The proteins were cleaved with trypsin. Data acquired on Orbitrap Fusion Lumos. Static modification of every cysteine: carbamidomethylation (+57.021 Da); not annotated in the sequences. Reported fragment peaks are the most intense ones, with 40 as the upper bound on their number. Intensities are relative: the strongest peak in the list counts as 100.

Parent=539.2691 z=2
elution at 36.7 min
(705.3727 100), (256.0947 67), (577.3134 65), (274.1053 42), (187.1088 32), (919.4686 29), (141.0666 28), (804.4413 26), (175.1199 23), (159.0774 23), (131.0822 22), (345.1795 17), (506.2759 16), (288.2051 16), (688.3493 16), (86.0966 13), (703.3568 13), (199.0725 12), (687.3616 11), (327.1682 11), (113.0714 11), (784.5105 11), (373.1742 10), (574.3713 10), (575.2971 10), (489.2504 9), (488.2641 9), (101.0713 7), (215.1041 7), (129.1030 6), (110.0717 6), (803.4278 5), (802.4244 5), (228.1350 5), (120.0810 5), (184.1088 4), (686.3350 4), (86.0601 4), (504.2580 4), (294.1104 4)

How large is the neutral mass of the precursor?
The calculation (m/z − 1.00728) × 2 returns 1076.524 Da.

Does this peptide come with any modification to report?
Yes. To be listed: dioxidation on W7.

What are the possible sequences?
  GTDVQAW(diox)IR - 90%

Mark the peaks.
86.0966 -> L/I immonium | 101.0713 -> Q immonium | 131.0822 -> a2 | 141.0666 -> b2-H2O | 159.0774 -> b2 | 175.1199 -> y1 | 187.1088 -> int(DV-CO) | 215.1041 -> int(DV) | 228.1350 -> int(VQ) | 256.0947 -> b3-H2O | 274.1053 -> b3 | 288.2051 -> y2 | 345.1795 -> a4 | 373.1742 -> b4 | 488.2641 -> y3-H2O | 489.2504 -> y3-NH3 | 506.2759 -> y3 | 577.3134 -> y4 | 688.3493 -> y5-NH3 | 705.3727 -> y5 | 804.4413 -> y6 | 919.4686 -> y7

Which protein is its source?
Lysozyme C (LYZ, P00698, Gallus gallus), residues 135 to 143.

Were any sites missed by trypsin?
Missed cleavages: none.

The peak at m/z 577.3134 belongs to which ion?
Peak at m/z 577.3134, assigned y4: the last 4 residues (AWIR), charge 1+.

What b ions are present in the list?
b2, b3 and b4.